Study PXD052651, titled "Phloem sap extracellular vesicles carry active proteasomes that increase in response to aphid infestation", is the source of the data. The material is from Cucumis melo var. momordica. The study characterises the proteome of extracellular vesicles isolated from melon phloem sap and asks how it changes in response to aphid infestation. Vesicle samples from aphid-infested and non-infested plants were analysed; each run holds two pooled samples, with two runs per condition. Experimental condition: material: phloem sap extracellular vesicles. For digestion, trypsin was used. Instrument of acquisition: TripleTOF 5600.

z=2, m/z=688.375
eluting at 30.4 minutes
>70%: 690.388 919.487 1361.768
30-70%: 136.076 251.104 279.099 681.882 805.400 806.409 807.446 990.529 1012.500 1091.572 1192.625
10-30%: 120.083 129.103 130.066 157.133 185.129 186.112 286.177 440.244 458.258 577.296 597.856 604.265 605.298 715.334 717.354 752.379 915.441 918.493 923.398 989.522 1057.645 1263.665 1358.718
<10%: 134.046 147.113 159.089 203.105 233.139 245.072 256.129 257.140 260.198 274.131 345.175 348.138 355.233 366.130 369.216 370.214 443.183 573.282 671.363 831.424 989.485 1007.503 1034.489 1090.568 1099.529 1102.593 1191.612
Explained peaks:
y5	577.296
y6	690.388
y7	805.400
y8	918.493
y9	989.522
y10	1090.568
y11	1191.612
b2	185.129
b3	286.177
b5	458.258
b4-H2O	369.216
b5-H2O	440.244
a2	157.133
int(ATTA)	345.175
Suggested sequence: IATTALDITDVSR
ID confidence: confident, 99%
Elemental formula: C58H102N16O22
Monoisotopic mass: 1374.7355 Da
Matched intensity: 24%
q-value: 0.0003